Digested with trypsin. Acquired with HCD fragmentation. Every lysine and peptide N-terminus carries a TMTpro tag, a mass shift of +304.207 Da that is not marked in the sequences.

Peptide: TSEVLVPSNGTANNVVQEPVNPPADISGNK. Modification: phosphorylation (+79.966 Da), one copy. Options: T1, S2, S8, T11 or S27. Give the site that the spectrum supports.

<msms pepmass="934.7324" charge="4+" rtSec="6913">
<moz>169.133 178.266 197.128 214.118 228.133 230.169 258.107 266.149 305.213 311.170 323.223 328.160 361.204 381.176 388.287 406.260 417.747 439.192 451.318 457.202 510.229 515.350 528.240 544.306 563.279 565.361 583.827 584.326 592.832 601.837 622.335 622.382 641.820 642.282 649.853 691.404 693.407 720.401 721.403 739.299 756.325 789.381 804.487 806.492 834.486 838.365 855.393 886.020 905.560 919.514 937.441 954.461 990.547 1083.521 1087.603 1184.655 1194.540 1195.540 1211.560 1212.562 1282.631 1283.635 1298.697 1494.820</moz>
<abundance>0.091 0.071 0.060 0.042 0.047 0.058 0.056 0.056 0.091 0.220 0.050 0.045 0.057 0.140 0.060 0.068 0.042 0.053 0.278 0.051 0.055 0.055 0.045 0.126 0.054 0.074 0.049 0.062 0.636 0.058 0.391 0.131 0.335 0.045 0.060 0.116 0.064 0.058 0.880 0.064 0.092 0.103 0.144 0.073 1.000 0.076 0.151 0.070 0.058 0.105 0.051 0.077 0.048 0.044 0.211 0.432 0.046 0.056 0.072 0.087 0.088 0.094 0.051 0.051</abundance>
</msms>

The position is S27, as in TSEVLVPSNGTANNVVQEPVNPPADIS(ph)GNK. Ion evidence (y9++ at 641.820, y4 at 789.381 and y9 at 1282.631) fits S27, not T11. The modification must be on S27, not on S8, to fit y9++ at 641.820, y4 at 789.381 and y9 at 1282.631. For b3 at 622.335, b4 at 721.403 and b5 at 834.486, S27 gives a match and placement on S2 gives none.

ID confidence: high
Identified fragments: 169.133: int VP-CO, 197.128: int VP, 214.118: int NV, 228.133: int VQ, 258.107: int QE, 266.149: int PPA, 305.213: intact tag, 311.170: int PVN, 328.160: int NNV, 381.176: int PPAD, 406.260: b1, 451.318: y1, 457.202: int PSNGT, 528.240: int PSNGTA, 544.306: y8-H3PO4++, 565.361: y2, 592.832: y9-H3PO4++, 622.335: b3, 622.382: y3, 641.820: y9++, 649.853: y10-H3PO4++, 691.404: y4-H3PO4, 693.407: a4, 721.403: b4, 789.381: y4, 804.487: y5-H3PO4, 806.492: a5, 834.486: b5, 919.514: y6-H3PO4, 990.547: y7-H3PO4, 1087.603: y8-H3PO4, 1184.655: y9-H3PO4, 1282.631: y9, 1283.635: y9 13C, 1298.697: y10-H3PO4, 1494.820: y12-H3PO4